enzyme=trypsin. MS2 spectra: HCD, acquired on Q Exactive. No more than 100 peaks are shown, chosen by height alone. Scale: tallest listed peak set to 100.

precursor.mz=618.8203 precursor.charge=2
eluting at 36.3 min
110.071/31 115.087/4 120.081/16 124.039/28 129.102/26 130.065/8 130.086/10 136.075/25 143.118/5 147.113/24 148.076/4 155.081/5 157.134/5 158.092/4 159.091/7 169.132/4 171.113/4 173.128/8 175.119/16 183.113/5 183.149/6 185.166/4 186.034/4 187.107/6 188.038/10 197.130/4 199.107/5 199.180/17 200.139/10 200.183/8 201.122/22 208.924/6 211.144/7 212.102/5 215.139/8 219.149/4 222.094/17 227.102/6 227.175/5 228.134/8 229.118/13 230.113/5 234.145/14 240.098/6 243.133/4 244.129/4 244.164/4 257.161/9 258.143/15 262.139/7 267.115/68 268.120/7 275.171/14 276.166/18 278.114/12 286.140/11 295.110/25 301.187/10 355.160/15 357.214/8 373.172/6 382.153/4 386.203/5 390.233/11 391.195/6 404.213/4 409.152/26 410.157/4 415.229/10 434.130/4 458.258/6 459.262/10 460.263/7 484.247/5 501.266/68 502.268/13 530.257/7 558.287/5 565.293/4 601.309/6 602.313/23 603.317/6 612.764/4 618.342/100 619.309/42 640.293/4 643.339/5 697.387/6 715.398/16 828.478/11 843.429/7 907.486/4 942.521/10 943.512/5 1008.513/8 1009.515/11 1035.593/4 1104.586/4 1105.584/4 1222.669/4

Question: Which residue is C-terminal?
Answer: Residue: lysine (K).

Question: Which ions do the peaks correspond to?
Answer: y1+ (147.113); y2+ (275.171); y3+ (404.213); y4+ (501.266); y5+ (602.313); y6+ (715.398); y7+ (828.478); y8+ (942.521); b2+ (295.110); b3+ (409.152); y1-H2O+ (129.102); y1-NH3+ (130.086); y2-H2O+ (257.161); y2-NH3+ (258.143); y3-H2O+ (386.203); y6-H2O+ (697.387); a2+ (267.115); PEQ internal (355.160); YNL internal (391.195); Y immonium (136.075); a2+ isotope (268.120); b3+ isotope (410.157); y4+ isotope (502.268); y5+ isotope (603.317)

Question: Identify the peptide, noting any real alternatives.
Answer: MYNLLTPEQK (secure)

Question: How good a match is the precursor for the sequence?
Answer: A theoretical m/z of 618.8183 puts the error at +3.3 ppm.

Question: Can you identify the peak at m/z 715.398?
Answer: The identity of the m/z 715.398 peak is y6+: the last 6 residues (LTPEQK), charge 1+.

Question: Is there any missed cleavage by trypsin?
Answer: There are none.